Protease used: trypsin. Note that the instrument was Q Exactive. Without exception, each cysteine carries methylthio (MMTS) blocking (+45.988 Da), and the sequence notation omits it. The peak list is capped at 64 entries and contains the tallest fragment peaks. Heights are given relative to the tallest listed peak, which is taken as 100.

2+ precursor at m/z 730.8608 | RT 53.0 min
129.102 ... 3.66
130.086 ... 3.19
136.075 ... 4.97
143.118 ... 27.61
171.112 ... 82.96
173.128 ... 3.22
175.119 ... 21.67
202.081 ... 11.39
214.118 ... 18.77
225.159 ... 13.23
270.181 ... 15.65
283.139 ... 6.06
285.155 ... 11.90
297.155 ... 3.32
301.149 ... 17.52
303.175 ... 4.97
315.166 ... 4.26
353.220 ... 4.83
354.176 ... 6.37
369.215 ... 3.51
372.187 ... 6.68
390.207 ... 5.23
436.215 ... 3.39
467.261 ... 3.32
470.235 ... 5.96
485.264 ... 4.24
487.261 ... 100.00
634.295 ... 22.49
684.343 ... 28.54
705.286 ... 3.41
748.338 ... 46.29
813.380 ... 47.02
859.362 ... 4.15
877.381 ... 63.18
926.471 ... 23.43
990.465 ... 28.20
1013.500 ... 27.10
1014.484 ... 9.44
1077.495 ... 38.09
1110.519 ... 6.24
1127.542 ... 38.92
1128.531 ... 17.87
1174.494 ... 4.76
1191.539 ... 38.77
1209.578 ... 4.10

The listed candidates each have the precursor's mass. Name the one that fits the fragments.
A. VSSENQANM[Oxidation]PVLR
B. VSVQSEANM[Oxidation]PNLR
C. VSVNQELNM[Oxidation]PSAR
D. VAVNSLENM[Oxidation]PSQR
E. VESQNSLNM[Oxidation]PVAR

D, that is, VAVNSLENM[Oxidation]PSQR. b and y ions with a match: 1 for A, 1 for B, 2 for C, 12 for D and 1 for E.

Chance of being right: 99%
Annotated peaks: 143.118 [a2], 171.112 [b2], 175.119 [y1], 202.081 [internal NS], 214.118 [internal VN], 270.181 [b3], 283.139 [internal VNS-18], 285.155 [internal AVN], 297.155 [internal NSL-18], 301.149 [internal VNS], 303.175 [y2], 315.166 [internal NSL], 372.187 [internal AVNS], 390.207 [y3], 470.235 [y4-17], 487.261 [y4], 634.295 [y5], 684.343 [y6-64], 748.338 [y6], 813.380 [y7-64], 859.362 [y7-18], 877.381 [y7], 926.471 [y8-64], 990.465 [y8], 1013.500 [y9-64], 1077.495 [y9], 1127.542 [y10-64], 1191.539 [y10]